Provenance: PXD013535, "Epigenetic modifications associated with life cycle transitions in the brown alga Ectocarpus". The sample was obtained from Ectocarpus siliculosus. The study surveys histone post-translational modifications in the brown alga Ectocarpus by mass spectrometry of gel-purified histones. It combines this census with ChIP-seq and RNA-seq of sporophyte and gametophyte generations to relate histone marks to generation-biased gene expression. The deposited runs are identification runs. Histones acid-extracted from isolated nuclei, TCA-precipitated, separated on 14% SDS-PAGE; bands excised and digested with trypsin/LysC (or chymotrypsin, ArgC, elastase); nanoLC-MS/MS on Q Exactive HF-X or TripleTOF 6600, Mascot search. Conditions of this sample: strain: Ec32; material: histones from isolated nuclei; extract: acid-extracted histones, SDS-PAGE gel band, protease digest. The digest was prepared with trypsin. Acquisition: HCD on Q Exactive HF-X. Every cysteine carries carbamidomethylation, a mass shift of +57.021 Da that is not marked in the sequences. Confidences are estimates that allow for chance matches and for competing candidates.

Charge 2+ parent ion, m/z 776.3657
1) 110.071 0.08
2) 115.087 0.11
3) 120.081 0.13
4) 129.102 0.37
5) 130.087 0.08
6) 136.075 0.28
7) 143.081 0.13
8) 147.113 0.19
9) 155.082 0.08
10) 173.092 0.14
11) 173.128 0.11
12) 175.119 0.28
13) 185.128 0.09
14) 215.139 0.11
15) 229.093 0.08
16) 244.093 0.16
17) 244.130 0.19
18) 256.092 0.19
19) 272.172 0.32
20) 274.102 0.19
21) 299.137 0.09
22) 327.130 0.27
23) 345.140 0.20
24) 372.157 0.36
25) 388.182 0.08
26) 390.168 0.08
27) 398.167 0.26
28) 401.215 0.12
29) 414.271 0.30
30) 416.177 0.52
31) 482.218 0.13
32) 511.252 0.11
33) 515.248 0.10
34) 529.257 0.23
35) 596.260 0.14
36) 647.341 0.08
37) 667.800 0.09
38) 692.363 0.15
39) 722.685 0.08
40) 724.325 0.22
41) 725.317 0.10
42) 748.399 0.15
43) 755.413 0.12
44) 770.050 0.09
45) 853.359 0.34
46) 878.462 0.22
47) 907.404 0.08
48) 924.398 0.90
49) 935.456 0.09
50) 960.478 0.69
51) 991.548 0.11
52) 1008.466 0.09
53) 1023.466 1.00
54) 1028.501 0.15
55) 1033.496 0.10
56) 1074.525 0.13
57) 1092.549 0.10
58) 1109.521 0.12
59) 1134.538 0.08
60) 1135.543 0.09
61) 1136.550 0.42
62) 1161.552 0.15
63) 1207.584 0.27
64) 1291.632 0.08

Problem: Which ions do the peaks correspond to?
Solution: 120.081 is imm(F); 155.082 is internal-TA-H2O; 173.092 is internal-TA; 175.119 is y1; 185.128 is internal-AI; 244.130 is internal-TAA; 256.092 is b3-H2O; 274.102 is b3; 327.130 is b4-H2O; 345.140 is b4; 388.182 is a5; 398.167 is b5-H2O; 416.177 is b5; 482.218 is y3; 511.252 is b6-H2O; 529.257 is b6; 596.260 is y4; 724.325 is y5; 853.359 is y6; 924.398 is y7; 1023.466 is y8; 1136.550 is y9; 1207.584 is y10

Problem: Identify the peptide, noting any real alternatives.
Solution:
1) GDTAAIVAEQNCFR 99%
Probable second peptide in the scan: AAQDKDRYEQELSVYDGPLK, charge 3, m/z 775.71; its peaks: 143.081 is b2; 147.113 is y1; 414.271 is y4; 692.363 is y6; 878.462 is y8; 991.548 is y9